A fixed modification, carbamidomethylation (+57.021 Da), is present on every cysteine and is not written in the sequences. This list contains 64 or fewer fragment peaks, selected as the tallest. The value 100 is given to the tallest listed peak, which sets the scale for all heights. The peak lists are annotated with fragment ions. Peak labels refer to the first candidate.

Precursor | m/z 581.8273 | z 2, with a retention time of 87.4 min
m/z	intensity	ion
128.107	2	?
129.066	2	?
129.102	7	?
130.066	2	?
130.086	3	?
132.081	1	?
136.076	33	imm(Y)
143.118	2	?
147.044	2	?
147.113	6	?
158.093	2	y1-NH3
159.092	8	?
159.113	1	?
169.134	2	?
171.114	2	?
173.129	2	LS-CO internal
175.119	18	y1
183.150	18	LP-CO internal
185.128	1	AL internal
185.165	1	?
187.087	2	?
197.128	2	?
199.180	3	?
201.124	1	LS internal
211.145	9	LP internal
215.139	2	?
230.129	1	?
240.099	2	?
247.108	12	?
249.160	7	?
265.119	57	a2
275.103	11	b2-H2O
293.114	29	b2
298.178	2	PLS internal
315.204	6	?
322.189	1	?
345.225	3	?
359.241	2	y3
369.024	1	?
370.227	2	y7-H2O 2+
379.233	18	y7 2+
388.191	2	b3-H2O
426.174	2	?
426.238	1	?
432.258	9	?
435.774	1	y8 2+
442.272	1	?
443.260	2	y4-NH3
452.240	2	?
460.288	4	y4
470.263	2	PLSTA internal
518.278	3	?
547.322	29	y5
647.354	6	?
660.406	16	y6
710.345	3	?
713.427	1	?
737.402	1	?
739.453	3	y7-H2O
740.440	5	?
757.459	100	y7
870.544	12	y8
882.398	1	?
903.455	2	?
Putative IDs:
1. EYLPLSTALR	0.99
PTMs: none
Chemical formula: C53H87N13O16
Error: +0.6 ppm
Backbone bonds with an ion: 7 of 9
Taxon: Bombyx mori

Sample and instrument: The biological material was derived from Bombyx mori. Recorded for this sample: material: whole animal; time: pupa, day 3 post-pupation; stage: pupa. For digestion, trypsin was used. Mass spectrometer: Orbitrap Exploris 480. Fragmentation method: HCD.